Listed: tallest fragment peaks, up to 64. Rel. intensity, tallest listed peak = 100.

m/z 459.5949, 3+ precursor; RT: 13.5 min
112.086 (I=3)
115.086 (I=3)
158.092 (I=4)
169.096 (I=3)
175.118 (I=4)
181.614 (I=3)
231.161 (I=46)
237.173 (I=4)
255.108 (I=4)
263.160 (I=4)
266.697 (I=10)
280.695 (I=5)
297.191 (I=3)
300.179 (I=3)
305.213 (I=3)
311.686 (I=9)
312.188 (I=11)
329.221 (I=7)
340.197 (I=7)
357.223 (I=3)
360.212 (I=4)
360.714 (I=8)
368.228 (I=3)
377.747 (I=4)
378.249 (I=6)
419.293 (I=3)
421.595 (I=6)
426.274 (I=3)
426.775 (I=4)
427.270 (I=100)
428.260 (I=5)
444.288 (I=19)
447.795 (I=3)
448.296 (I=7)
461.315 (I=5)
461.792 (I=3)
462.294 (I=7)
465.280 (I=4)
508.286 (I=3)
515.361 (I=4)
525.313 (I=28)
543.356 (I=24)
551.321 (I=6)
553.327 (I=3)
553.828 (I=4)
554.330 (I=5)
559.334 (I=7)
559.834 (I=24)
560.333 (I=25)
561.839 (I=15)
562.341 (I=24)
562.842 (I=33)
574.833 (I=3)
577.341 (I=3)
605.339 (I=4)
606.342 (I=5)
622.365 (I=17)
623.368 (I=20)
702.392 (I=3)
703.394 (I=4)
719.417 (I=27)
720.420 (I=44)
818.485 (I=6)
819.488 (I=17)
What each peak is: 175.12 y1 +R | 461.32 b1 +[+304.2071]-R | 231.16 b1++ | 280.70 b2++ +V | 329.22 b3++ +P | 377.75 b4++ +P | 426.27 b5++ +P | 461.79 b6++ +A | 158.09 y1-NH3 | 357.22 y3-H3PO4 | 428.26 y4-H3PO4 | 255.11 y4-NH3++ | 525.31 y5-H3PO4 | 263.16 y5-H3PO4++ | 622.37 y6-H3PO4 | 311.69 y6-H3PO4++ | 719.42 y7-H3PO4 | 360.21 y7-H3PO4++ | 818.49 y8-H3PO4 | 543.36 b2-NH3 | 112.09 imm R-NH3 | 305.21 cleaved tag
Best hit: [+304.2071]-RVPPPALS[+79.9663]R [almost certain, 99%]
PTMs: a TMTpro tag on the N-terminus and phosphorylation on S8; Chemical formula: C52[13C]7H103N16[15N]2O17P; Bond coverage: 7 of 8; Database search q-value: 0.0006; From protein: Eukaryotic translation initiation factor 3 subunit A (EIF3A, Q14152); Residues: 1329-1337; Species: Homo sapiens; Neutral mass: 1375.763 Da; Order not shown by the fragments: L7-S8

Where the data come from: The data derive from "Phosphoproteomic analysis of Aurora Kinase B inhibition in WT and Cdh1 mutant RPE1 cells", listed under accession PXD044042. Sample origin: Homo sapiens. Sample conditions: strain: RPE1; material: cells; tmt mix: wild type and Cdh1 mutant, barasertib and untreated. The proteins underwent trypsin digestion. The peptide ions were fragmented by HCD; the mass spectrometer was Orbitrap Eclipse.